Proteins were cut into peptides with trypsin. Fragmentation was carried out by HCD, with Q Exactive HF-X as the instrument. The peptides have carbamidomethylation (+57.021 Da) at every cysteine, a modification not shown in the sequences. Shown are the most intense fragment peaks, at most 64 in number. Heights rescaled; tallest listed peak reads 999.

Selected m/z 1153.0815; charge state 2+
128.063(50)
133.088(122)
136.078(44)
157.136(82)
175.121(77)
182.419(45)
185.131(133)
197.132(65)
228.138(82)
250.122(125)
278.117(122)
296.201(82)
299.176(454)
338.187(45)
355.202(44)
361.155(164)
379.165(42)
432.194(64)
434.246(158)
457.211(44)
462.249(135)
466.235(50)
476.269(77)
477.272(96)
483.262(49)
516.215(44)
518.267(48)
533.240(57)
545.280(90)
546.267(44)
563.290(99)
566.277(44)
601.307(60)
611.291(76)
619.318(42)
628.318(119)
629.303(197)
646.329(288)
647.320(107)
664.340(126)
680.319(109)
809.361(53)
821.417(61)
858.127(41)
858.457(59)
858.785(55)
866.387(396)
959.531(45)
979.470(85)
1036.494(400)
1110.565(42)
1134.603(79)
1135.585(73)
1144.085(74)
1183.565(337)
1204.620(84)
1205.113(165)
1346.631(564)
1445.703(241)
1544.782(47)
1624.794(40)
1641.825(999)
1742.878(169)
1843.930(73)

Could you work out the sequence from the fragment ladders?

The precursor sits at m/z 1153.0815 with charge 2+, so the neutral mass is 2304.148 Da.

y ions: C-terminus first, starting mass water plus a proton (19.018):
y1 175.121: +156.103 = R
y2 338.187: +163.066 = Y
y4 566.277: +228.090 = possibly M + P, or N + N
y5 680.319: +114.042 = N
y6 809.361: +129.042 = E
y7 866.387: +57.026 = G
y8 979.470: +113.083 = L/I
y9 1036.494: +57.024 = G
y10 1183.565: +147.071 = F
y11 1346.631: +163.066 = Y
y12 1445.703: +99.072 = V
y13 1544.782: +99.079 = V
y14 1641.825: +97.043 = P
y15 1742.878: +101.053 = T
y16 1843.930: +101.052 = T
Difference between MH+ and the last y ion: 461.23 = unidentified residues

From a start of one proton (1.007), the b ions read from the N-terminal end:
b2 185.131: +184.124 = possibly A + L/I
b3 299.176: +114.045 = N
b5 563.290: +264.114 = possibly T + Y
b6 664.340: +101.050 = T
b 959.531: +295.191 = unidentified residues

Between the cleavages of b 299.176 and y 1843.930, by the precursor mass: 163.06 = Y

Sequence with mass gaps: <184.124>NYTTPVVYFGLGEN<228.090>YR. Each L may be isoleucine.

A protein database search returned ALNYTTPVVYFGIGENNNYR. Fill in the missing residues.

184.124: AL, 184.121 by calculation
228.090: NN, 228.086 by calculation
Whole peptide: calculated 2304.117 Da, measured 2304.148.

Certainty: firm
Labelled peaks: y14 = 1641.825, y11 = 1346.631, b3 = 299.176, y9 = 1036.494, y7 = 866.387, y10 = 1183.565, b6-H2O = 646.329, y12 = 1445.703, y15 = 1742.878, NYT-H2O internal = 361.155, b2 = 185.131, b6 = 664.340, NY-CO internal = 250.122, NY internal = 278.117, y5 = 680.319, b5 = 563.290, b5-H2O = 545.280, y8 = 979.470, a2 = 157.136, PVV internal = 296.201, LN internal = 228.138, y1 = 175.121, p-H2O(2+) = 1144.085, y16 = 1843.930, PV internal = 197.132, y14(2+) = 821.417, y6 = 809.361, y13 = 1544.782, b9 = 959.531, y2 = 338.187, imm(Y) = 136.078, y4 = 566.277, b5-NH3 = 546.267, NYT internal = 379.165, y14-NH3 = 1624.794